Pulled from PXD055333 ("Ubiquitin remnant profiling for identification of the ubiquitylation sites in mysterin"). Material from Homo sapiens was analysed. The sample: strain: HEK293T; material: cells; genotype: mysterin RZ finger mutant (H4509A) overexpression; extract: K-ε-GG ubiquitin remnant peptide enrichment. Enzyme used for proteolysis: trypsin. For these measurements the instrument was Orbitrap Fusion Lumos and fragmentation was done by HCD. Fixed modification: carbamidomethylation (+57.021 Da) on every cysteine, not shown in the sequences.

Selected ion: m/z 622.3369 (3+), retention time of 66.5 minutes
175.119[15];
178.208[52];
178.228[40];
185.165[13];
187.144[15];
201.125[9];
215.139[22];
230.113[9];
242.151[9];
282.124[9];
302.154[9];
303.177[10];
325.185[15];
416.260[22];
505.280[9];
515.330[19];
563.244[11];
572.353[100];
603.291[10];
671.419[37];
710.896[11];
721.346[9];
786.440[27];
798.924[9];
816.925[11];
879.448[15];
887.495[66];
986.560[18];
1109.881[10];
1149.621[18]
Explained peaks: 175.119 y1+ | 187.144 a2+ | 201.125 internal-VT | 215.139 b2+ | 230.113 internal-TQ | 242.151 internal-LQ | 303.177 y2+ | 325.185 b3-H2O+ | 416.260 y3+ | 515.330 y4+ | 572.353 y5+ | 603.291 internal-TQMK(+114.04) | 671.419 y6+ | 786.440 y7+ | 816.925 y13-H2O++ | 887.495 y8+ | 986.560 y9+ | 1149.621 y10+
Proposed peptide: ITQMK(+114.04)YVTDVGVLQR (confidence 99%)
Modified residues: a diglycine remnant of ubiquitin on K5 | Precursor mass error: +0.6 ppm | Backbone bonds with an ion: 11 of 14 | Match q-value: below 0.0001 | From protein: Cell division control protein 45 homolog (CDC45, O75419) | Residues: 233-247 | Neutral mass: 1863.989 Da